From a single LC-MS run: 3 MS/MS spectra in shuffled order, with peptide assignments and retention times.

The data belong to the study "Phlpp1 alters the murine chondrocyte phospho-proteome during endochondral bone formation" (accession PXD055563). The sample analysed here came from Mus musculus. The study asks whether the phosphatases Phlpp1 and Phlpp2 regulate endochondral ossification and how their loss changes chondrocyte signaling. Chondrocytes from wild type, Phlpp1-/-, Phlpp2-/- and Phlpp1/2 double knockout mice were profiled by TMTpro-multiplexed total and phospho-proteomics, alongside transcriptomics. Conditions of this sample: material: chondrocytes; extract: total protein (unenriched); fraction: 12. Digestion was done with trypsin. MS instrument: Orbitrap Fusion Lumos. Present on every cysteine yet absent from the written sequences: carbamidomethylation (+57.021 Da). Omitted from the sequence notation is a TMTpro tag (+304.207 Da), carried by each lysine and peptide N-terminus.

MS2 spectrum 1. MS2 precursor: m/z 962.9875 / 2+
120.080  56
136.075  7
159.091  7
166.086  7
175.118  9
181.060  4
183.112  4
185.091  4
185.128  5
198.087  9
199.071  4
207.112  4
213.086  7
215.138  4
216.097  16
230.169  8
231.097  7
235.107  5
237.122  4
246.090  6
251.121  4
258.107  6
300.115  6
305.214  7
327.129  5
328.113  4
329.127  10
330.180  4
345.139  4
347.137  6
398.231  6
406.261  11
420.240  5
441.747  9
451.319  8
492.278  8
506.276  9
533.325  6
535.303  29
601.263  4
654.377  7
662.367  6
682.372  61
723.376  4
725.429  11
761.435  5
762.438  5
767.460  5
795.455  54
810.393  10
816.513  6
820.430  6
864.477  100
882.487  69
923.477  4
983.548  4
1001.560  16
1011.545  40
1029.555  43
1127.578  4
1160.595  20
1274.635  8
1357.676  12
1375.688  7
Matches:
#1 TEFLSFMNTELAAF [confident, 99%]
Ion assignments: 120.08 (immonium F), 166.09 (y1), 185.13 (internal LA), 198.09 (internal NT-H2O), 207.11 (internal SF-CO), 213.09 (internal TE-H2O), 216.10 (internal NT), 231.10 (internal TE), 235.11 (internal SF), 237.12 (y2), 246.09 (internal MN), 305.21 (cleaved tag), 327.13 (internal NTE-H2O), 329.13 (internal MNT-H2O), 345.14 (internal NTE), 347.14 (internal MNT), 406.26 (b1), 535.30 (b2), 654.38 (a3), 682.37 (b3), 767.46 (a4), 795.46 (b4), 864.48 (b5-H2O), 882.49 (b5), 1001.56 (a6), 1011.55 (b6-H2O), 1029.56 (b6), 1160.60 (b7), 1274.64 (b8), 1357.68 (b9-H2O), 1375.69 (b9)
RT: 132.9 min

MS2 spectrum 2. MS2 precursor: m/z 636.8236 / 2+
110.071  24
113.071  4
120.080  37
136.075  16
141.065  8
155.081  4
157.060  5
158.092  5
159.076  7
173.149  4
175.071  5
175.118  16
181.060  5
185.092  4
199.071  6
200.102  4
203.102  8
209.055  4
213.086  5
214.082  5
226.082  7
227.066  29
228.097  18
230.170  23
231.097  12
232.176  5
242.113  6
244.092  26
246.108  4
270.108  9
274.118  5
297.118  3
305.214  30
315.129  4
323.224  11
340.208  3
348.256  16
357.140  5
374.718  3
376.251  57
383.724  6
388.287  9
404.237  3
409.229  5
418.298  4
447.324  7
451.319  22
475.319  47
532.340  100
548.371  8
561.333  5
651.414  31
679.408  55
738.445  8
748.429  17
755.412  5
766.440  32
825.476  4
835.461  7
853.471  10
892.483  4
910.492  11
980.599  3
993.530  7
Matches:
#1 AVGFSSGTEN [confident, 99%]
Ion assignments: 120.08 (immonium F), 141.07 (internal GT-H2O), 157.06 (internal SS-H2O), 159.08 (internal GT), 175.07 (internal SS), 203.10 (internal TE-CO), 213.09 (internal TE-H2O), 228.10 (internal SGT-H2O), 231.10 (internal TE), 244.09 (y2-H2O), 246.11 (internal SGT), 305.21 (cleaved tag), 348.26 (a1), 376.25 (b1), 447.32 (a2), 475.32 (b2), 532.34 (b3), 651.41 (a4), 679.41 (b4), 738.45 (a5), 748.43 (b5-H2O), 766.44 (b5), 825.48 (a6), 835.46 (b6-H2O), 853.47 (b6), 892.48 (b7-H2O), 910.49 (b7), 993.53 (b8-H2O)
RT: 59.0 min

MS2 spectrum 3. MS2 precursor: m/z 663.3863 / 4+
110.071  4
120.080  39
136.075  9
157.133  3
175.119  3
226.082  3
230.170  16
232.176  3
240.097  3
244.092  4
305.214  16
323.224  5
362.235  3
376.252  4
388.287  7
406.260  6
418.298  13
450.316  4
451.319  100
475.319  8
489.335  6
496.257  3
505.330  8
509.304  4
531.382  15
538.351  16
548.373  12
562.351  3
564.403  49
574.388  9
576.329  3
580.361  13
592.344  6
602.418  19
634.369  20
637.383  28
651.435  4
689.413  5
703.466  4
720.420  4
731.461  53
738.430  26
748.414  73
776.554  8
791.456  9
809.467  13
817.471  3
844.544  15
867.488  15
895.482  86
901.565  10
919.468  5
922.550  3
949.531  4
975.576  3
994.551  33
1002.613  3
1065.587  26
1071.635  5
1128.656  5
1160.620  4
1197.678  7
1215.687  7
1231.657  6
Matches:
#1 LLAELGTSGSIDGNNQLVIK [confident, 99%]
Ion assignments: 305.21 (cleaved tag), 418.30 (b1), 451.32 (y1), 531.38 (b2), 564.40 (y2), 602.42 (b3), 703.47 (a4), 731.46 (b4), 776.55 (y4), 844.54 (b5), 895.48 (y15-NH3²⁺), 901.57 (b6), 1002.61 (b7), 1071.64 (b8-H2O), 1128.66 (b9-H2O), 1215.69 (b10-H2O)
RT: 112.1 min